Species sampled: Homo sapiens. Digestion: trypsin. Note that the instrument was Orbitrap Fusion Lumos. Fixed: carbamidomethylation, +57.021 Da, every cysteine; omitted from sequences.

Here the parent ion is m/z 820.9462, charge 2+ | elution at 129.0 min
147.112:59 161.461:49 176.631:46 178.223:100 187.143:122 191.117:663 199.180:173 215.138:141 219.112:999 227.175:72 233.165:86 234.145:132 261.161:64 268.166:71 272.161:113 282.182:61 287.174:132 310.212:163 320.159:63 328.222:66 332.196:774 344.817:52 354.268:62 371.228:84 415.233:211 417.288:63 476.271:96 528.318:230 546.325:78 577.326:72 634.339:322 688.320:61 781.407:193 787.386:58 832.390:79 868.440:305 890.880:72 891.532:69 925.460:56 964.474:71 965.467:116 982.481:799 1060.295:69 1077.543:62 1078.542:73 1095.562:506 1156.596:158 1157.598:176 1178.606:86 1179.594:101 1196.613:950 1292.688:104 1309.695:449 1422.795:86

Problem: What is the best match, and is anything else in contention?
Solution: AFIITINSFGTELSK
Confidence in the match: highly likely, 90%
Close rivals: AFIITLNSFGTELSK (less likely, 5%)
These differ only by I and L, which have the same mass.

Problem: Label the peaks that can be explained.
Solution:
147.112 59 y1
161.461 49 unassigned
176.631 46 unassigned
178.223 100 unassigned
187.143 122 int IT-CO
191.117 663 a2
199.180 173 int II-CO
215.138 141 int IT
219.112 999 b2
227.175 72 int II
233.165 86 int FI-CO
234.145 132 y2
261.161 64 int FI
268.166 71 unassigned
272.161 113 unassigned
282.182 61 unassigned
287.174 132 unassigned
310.212 163 int IIT-H2O
320.159 63 unassigned
328.222 66 int IIT
332.196 774 b3
344.817 52 unassigned
354.268 62 unassigned
371.228 84 unassigned
415.233 211 unassigned
417.288 63 unassigned
476.271 96 y4
528.318 230 b5-H2O
546.325 78 b5
577.326 72 unassigned
634.339 322 y6
688.320 61 unassigned
781.407 193 y7
787.386 58 unassigned
832.390 79 unassigned
868.440 305 y8
890.880 72 unassigned
891.532 69 unassigned
925.460 56 unassigned
964.474 71 y9-H2O
965.467 116 unassigned
982.481 799 y9
1060.295 69 unassigned
1077.543 62 unassigned
1078.542 73 y10-NH3
1095.562 506 y10
1156.596 158 unassigned
1157.598 176 unassigned
1178.606 86 y11-H2O
1179.594 101 y11-NH3
1196.613 950 y11
1292.688 104 unassigned
1309.695 449 y12
1422.795 86 unassigned

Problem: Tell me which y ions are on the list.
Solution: y1, y2, y4, y6, y7, y8, y9, y10, y11 and y12.